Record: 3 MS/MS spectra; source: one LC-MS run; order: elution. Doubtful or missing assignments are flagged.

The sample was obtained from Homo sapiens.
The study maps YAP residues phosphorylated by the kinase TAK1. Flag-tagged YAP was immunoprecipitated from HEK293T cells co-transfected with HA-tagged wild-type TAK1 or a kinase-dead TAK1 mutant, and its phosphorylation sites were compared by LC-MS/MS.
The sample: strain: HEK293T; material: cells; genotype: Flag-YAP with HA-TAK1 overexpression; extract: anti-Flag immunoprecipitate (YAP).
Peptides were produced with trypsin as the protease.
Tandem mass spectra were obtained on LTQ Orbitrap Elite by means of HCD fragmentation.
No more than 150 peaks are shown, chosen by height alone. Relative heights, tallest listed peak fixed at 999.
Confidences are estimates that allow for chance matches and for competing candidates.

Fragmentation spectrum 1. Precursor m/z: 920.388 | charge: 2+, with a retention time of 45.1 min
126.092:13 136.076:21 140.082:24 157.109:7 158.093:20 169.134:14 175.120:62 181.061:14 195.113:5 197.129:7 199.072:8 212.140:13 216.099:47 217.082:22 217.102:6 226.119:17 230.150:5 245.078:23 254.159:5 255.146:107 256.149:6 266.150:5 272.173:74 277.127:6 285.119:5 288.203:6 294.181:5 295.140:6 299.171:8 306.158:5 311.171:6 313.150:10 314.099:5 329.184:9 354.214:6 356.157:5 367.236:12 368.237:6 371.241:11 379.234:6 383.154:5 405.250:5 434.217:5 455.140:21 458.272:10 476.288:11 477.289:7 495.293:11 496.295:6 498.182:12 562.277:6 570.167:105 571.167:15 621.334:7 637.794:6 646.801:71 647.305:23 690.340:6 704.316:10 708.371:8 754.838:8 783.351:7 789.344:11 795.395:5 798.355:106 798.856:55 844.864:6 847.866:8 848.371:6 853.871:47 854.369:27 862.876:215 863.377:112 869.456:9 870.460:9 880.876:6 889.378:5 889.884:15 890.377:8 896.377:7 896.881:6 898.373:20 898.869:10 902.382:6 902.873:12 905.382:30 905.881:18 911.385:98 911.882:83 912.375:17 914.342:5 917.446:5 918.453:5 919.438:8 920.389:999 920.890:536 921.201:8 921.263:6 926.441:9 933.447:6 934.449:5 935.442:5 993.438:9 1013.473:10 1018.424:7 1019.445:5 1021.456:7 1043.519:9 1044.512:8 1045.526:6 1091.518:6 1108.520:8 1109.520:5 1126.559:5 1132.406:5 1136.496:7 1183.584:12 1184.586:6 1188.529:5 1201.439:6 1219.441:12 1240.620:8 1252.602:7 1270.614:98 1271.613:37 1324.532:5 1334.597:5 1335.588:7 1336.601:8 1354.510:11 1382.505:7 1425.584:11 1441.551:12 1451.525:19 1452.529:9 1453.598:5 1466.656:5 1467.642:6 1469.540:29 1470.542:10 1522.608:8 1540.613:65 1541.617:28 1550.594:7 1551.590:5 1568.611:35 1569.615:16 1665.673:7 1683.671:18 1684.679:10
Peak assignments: 175.120 is y1 +R | 272.173 is y2 +P | 371.241 is y3 +V | 458.272 is y4 +S | 621.334 is y5 +Y | 708.371 is y6 +S | 795.395 is y7 +S | 926.441 is y8 +M | 1013.473 is y9 +S | 1126.559 is y10 +L | 1183.584 is y11 +G | 1270.614 is y12 +S | 704.316 is y13^2+ +D(na) | 754.838 is y14^2+ +T | 798.355 is y15^2+ +S | 862.876 is y16^2+ +E | 245.078 is b2 +DE | 570.167 is b5 +STD(na) | 914.342 is b9 | 1132.406 is b11 +MS | 1219.441 is b12 +S | 1382.505 is b13 +Y | 1469.540 is b14 +S | 1568.611 is b15 +V | 1665.673 is b16 +P | 157.109 is y1-18 | 158.093 is y1-17 | 255.146 is y2-17 | 354.214 is y3-17 | 1252.602 is y12-18 | 789.344 is y15-18^2+ | 853.871 is y16-18^2+ | 314.099 is b3-18 | 1201.439 is b12-18 | 1451.525 is b14-18 | 1550.594 is b15-18 | 217.082 is a2 | 1354.510 is a13 | 1441.551 is a14 | 1540.613 is a15 | 911.385 is p-18^2+ | 920.389 is p^2+ | 169.134 is int(VP-28) | 197.129 is int(VP) | 455.140 is int(ESTD(na)) | 136.076 is immonium Y | 256.149 is y2-17 M+1 | 571.167 is b5 M+1 | 798.856 is y15^2+ M+1 | 854.369 is y16-18^2+ M+1 | 863.377 is y16^2+ M+1 | 911.882 is p-18^2+ M+1 | 920.890 is p^2+ M+1 | 1184.586 is y11 M+1 | 1271.613 is y12 M+1 | 1452.529 is b14-18 M+1 | 1470.542 is b14 M+1 | 1541.617 is a15 M+1 | 1551.590 is b15-18 M+1 | 1569.615 is b15 M+1
Proposed peptide: DESTDSGLSMSSYSVPR with a sodium ion in place of a proton (+21.982 Da) (unlocalised)
Estimated confidence: 0.90

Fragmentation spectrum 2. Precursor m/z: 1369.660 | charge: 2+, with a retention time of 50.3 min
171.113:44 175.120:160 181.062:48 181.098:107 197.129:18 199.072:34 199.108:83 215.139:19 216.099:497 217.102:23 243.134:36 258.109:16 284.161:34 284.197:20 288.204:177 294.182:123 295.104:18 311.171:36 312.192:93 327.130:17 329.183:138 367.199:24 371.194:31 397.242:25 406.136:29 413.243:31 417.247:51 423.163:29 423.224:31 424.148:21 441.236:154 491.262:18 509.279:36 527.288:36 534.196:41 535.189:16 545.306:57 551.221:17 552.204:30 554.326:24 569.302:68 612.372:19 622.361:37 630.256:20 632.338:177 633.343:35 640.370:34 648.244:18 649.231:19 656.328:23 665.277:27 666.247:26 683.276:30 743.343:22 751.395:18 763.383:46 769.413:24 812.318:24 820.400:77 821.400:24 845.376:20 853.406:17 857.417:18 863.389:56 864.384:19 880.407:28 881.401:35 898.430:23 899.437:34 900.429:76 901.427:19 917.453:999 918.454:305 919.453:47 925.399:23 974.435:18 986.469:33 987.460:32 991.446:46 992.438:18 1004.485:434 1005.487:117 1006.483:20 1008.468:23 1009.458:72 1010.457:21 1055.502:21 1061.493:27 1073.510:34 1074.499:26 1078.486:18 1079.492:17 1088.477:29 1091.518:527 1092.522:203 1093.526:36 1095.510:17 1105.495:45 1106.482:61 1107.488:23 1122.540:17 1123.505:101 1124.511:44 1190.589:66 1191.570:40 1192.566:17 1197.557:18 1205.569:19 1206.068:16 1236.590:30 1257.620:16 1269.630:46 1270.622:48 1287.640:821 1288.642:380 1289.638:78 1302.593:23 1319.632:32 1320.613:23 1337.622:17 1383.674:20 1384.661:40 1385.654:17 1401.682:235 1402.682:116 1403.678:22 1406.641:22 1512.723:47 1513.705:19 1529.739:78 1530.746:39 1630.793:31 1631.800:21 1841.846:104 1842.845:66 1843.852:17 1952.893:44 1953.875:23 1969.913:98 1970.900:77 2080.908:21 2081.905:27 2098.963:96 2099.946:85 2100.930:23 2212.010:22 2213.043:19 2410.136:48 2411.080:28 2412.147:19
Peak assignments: 175.120 is y1 +R | 288.204 is y2 +L | 417.247 is y3 +E | 545.306 is y4 +Q | 632.338 is y5 +S | 763.383 is y6 +M | 820.400 is y7 +G | 917.453 is y8 +P | 1004.485 is y9 +S | 1091.518 is y10 +S | 1190.589 is y11 +V | 1287.640 is y12 +P | 1401.682 is y13 +N | 1529.739 is y14 +Q | 1630.793 is y15 +T | 1841.846 is y18 +D(-h2o)GG | 1969.913 is y19 +Q | 2098.963 is y20 +E | 2410.136 is y23 +PTL | 1205.569 is y23^2+ | 216.099 is b2 +SQ | 329.183 is b3 +L | 527.288 is b5 +PT | 640.370 is b6 +L | 769.413 is b7 +E | 899.437 is y8-18 | 900.429 is y8-17 | 986.469 is y9-18 | 987.460 is y9-17 | 1073.510 is y10-18 | 1074.499 is y10-17 | 1269.630 is y12-18 | 1270.622 is y12-17 | 1383.674 is y13-18 | 1384.661 is y13-17 | 1512.723 is y14-17 | 1952.893 is y19-17 | 199.072 is b2-17 | 311.171 is b3-18 | 622.361 is b6-18 | 751.395 is b7-18 | 1191.570 is b12-18 | 1319.632 is b13-18 | 1320.613 is b13-17 | 612.372 is a6 | 171.113 is int(PT-28) | 181.098 is int(PT-18) | 197.129 is int(PV) | 199.108 is int(PT) | 215.139 is int(TL) | 243.134 is int(LE) | 258.109 is int(EQ) | 284.161 is int(PVS) | 294.182 is int(LPT-18) | 312.192 is int(LPT) | 371.194 is int(LEQ) | 441.236 is int(PTLE) | 630.256 is int(PGMSQE) | 217.102 is b2 M+1 | 633.343 is y5 M+1 | 821.400 is y7 M+1 | 901.427 is y8-17 M+1 | 918.454 is y8 M+1 | 919.453 is y8 M+2 | 1005.487 is y9 M+1 | 1006.483 is y9 M+2 | 1092.522 is y10 M+1 | 1093.526 is y10 M+2 | 1192.566 is b12-18 M+1 | 1206.068 is y23^2+ M+1 | 1288.642 is y12 M+1 | 1289.638 is y12 M+2 | 1385.654 is y13-17 M+1 | 1402.682 is y13 M+1 | 1403.678 is y13 M+2 | 1530.746 is y14 M+1 | 1631.800 is y15 M+1 | 1842.845 is y18 M+1 | 1843.852 is y18 M+2
Proposed peptide: SQLPTLEQD(-h2o)GGTQNPVSSPGMSQELR
Estimated confidence: 0.80
Runners-up: SQLPTLEQDGGT(-h2o)QNPVSSPGMSQELR (prob. 0.05); none of these (prob. 0.15)
The fragments leave the site open.

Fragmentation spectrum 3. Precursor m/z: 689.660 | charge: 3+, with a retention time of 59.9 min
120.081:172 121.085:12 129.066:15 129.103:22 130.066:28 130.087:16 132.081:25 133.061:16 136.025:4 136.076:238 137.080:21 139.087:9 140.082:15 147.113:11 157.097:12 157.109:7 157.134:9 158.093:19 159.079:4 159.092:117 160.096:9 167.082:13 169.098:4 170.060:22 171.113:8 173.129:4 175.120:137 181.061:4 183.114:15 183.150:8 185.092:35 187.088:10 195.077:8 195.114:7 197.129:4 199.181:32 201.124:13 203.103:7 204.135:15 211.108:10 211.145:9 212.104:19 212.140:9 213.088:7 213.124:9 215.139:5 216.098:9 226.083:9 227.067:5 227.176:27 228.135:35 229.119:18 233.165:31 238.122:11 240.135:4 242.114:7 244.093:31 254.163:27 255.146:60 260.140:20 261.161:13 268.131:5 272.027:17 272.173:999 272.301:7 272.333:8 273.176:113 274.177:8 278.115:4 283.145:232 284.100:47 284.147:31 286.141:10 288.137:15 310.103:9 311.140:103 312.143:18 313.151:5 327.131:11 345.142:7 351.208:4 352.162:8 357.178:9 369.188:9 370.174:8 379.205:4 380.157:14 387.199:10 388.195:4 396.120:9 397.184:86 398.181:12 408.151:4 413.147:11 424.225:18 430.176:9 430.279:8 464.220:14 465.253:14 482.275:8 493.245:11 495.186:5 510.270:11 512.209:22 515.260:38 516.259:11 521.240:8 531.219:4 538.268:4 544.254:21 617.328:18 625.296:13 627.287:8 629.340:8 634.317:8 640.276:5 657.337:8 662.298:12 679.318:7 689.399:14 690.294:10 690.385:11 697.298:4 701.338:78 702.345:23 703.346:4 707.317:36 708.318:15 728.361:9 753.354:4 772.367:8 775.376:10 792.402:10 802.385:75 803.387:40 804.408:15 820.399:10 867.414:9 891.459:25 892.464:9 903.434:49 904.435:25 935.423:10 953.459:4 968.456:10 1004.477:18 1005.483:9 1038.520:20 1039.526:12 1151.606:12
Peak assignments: nothing assigned
Proposed peptide: no peptide assigned